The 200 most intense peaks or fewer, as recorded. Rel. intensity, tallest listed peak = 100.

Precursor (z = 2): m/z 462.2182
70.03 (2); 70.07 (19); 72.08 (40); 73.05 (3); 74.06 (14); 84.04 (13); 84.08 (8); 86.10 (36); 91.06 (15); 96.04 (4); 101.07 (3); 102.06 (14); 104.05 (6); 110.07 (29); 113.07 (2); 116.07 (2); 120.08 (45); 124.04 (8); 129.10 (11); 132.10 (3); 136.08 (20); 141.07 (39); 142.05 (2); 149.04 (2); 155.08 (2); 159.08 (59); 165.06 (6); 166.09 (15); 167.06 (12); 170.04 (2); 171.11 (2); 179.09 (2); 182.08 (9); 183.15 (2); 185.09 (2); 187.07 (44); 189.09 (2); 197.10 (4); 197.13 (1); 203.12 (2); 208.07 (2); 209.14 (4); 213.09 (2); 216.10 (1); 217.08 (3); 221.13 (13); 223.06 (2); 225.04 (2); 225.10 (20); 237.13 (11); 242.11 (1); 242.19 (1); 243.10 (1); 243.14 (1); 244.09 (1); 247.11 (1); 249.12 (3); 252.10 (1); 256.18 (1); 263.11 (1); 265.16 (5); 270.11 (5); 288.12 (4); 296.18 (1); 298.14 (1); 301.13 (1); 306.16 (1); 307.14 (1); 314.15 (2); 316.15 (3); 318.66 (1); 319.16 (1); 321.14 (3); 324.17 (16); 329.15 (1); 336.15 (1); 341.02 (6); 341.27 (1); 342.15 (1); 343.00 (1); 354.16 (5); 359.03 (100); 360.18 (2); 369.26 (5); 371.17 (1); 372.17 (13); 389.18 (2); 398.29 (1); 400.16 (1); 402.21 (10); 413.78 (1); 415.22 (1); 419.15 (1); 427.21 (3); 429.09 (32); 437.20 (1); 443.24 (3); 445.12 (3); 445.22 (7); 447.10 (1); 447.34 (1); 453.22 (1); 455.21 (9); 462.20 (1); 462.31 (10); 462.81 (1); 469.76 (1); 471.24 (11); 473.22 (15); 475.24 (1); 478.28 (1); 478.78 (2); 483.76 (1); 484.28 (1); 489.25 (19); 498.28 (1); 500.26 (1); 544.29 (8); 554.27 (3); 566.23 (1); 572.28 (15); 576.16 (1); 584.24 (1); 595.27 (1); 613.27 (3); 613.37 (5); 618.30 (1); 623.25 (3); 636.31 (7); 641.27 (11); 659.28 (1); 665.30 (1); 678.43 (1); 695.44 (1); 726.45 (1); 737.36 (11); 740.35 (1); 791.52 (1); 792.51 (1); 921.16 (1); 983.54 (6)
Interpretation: GETFSHVF - confident, 99%
Modified residues: none
Formula: C43H58N10O13
Calculated mass: 922.4185 Da
Error: +3.6 ppm
Intensity explained: 42%
Bonds covered: 6 of 7
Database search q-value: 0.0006
Protein's organism: Homo sapiens
Order taken from the database: G1-E2
Fragment annotation:
- imm(V), 72.08
- imm(T), 74.06
- imm(E-H2O), 84.04
- imm(E), 102.06
- imm(H), 110.07
- imm(F), 120.08
- a2+, 159.08
- y1+, 166.09
- b2+, 187.07
- y2+, 265.16
- b3-H2O+, 270.11
- b3+, 288.12
- internal SHV-H2O, 306.16
- y5++, 318.66
- b6-H2O++, 321.14
- internal SHV, 324.17
- internal FSH-H2O, 354.16
- y6-H2O++, 360.18
- internal FSH, 372.17
- y3+, 402.21
- y4-H2O+, 471.24
- internal TFSH, 473.22
- y4+, 489.25
- y5-H2O+, 618.30
- y5+, 636.31
- b6-H2O+, 641.27
- b6+, 659.28
- y6+, 737.36

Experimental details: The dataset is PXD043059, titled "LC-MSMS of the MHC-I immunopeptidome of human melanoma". Sample source (organism): Homo sapiens. Sample conditions: extract: MHC class I immunoprecipitated peptides. The peptides went into the measurement without being digested by a protease. Acquisition was done on orbitrap.